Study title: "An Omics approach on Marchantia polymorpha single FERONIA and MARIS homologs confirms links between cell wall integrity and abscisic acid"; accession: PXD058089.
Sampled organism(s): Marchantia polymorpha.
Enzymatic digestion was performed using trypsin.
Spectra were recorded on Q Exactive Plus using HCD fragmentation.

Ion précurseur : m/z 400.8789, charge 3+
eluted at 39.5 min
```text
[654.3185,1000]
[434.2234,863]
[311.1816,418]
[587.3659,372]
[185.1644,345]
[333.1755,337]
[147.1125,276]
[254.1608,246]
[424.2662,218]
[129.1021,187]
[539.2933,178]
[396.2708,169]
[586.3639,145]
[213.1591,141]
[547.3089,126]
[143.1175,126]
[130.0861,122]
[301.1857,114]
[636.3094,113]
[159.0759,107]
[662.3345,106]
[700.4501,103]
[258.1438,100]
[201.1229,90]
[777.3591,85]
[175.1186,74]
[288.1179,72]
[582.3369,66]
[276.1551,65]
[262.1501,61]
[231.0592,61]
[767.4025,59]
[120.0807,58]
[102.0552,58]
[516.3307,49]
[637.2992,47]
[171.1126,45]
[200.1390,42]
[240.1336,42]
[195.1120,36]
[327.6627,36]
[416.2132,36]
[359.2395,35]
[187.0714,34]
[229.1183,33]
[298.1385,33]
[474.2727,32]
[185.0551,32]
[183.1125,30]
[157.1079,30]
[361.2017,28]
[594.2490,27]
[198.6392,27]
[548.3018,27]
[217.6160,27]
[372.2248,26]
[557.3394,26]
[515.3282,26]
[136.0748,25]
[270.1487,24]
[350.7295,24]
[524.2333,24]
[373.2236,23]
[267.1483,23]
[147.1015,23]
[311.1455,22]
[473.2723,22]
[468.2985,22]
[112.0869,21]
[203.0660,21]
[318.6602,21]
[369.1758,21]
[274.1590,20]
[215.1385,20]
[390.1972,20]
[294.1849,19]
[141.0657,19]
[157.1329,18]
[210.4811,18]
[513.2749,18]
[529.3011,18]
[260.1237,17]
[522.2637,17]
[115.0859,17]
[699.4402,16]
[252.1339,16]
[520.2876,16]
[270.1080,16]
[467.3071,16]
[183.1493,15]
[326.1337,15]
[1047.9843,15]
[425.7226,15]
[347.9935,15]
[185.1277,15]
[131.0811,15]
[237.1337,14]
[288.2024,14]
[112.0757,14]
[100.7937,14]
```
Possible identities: {"RPGIDDITGEK": "almost certain, 99%"}
Mods: none; Formula: C50H85N15O19; Calculated mass: 1199.6146 Da; Precursor error: +0.2 ppm; Intensity explained: 68%; Backbone bonds with an ion: 9 of 10; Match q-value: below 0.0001; Neutral mass: 1199.615 Da
Peak annotations: E immonium (102.0552), R-NH3 immonium (112.0869), y1-H2O (129.1021), y1-NH3 (130.0861), TG-CO internal (131.0811), TG-H2O internal (141.0657), GI-CO internal (143.1175), y1 (147.1125), TG internal (159.0759), GI internal (171.1126), GE internal (187.0714), ID-CO internal (201.1229), DD-CO internal (203.0660), IT internal (215.1385), y4 2+ (217.6160), ID internal (229.1183), DD internal (231.0592), b2-NH3 (237.1337), b2 (254.1608), y2-H2O (258.1438), TGE-H2O internal (270.1080), b5 2+ (270.1487), y5 2+ (274.1590), y2 (276.1551), TGE internal (288.1179), b3 (311.1816), b6-H2O 2+ (318.6602), b6 2+ (327.6627), y3 (333.1755), a4 (396.2708), y4-H2O (416.2132), b4 (424.2662), b8-H2O 2+ (425.7226), y4 (434.2234), b5-NH3 (522.2637), y5-H2O (529.3011), b5 (539.2933), y5 (547.3089), b6-H2O (636.3094), b6 (654.3185), y6 (662.3345), b7 (767.4025), y7 (777.3591)